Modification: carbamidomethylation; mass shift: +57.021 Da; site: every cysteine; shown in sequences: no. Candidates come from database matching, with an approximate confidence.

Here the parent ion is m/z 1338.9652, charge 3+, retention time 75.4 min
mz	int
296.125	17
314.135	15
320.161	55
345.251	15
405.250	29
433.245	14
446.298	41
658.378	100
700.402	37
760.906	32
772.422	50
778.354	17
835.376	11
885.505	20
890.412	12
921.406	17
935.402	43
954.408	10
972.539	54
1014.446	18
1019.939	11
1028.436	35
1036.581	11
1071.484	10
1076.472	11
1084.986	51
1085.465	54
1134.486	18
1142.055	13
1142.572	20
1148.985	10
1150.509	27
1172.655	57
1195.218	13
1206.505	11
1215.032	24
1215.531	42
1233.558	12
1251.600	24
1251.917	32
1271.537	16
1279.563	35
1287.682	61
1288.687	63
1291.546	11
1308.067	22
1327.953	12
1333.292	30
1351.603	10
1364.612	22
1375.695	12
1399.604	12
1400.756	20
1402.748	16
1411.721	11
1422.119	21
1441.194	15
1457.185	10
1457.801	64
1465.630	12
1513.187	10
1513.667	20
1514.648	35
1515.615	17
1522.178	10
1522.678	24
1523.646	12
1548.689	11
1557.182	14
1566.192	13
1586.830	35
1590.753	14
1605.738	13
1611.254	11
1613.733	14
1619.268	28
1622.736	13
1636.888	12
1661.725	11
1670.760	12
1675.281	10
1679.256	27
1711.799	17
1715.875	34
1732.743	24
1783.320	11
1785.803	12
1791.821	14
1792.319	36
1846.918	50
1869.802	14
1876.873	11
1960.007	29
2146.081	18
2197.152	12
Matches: {"YVGICGQGPSDHQDFAHWLMEEGIDSLSLNPDTVVK": "99%"}
Elemental formula: C176H264N46O58S2
Precursor error: +4.3 ppm
Share of listed intensity explained: 78%
Cleavages seen: 28 of 35
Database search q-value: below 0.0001
Source protein: Phosphoenolpyruvate synthase (ppsA, A0A6L9JID2)
Protein positions: 748-783
Peak assignments:
y6 658.378
y14 1457.801
y12 M+1 1288.687
y12 1287.682
y11 1172.655
b3 320.161
y9 972.539
b19^2 1084.986
y17 1846.918
y7 772.422
b17^2 935.402
b21^2 M+1 1215.531
y4 446.298
y32^2 M+1 1792.319
y15 1586.830
b14 1514.648
b22^2 1279.563
b18^2 1028.436
y16 1715.875
y34^3 M+1 1251.917
precursor-17^3 1333.292
a4 405.250
y18 1960.007
y29^2 1619.268
b20^2 1150.509
b30^2 1679.256
b16 1732.743
y34^3 1251.600
b21^2 1215.032
b27^2 M+1 1522.678
b23^2 1308.067
b24^2 1364.612
b25^2 1422.119
y8 885.505
b27-17^2 1513.667
y13 1400.756
b11 1134.486
y19 2146.081
int PDT-18 296.125
b7 778.354
y31^2 1711.799
b12 1271.537
y25^2 1441.194
int PDT 314.135
y3 345.251
y28^2 1590.753
b29-17^2 1613.733
b17 1869.802
y32^2 1791.821
b28-17^2 1557.182
b4 433.245
b30-17^2 1670.760
b26^2 1465.630
b13 1399.604
b18-17^2 1019.939
b8 835.376
y34^2 1876.873
y32-17^2 1783.320
b21-17^2 1206.505
b15 1661.725
b19-17^2 1076.472
b27-18^2 1513.187
b27^2 1522.178

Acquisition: Sample source (organism): Photorhabdus laumondii. For digestion, trypsin was used. Measured on Q Exactive.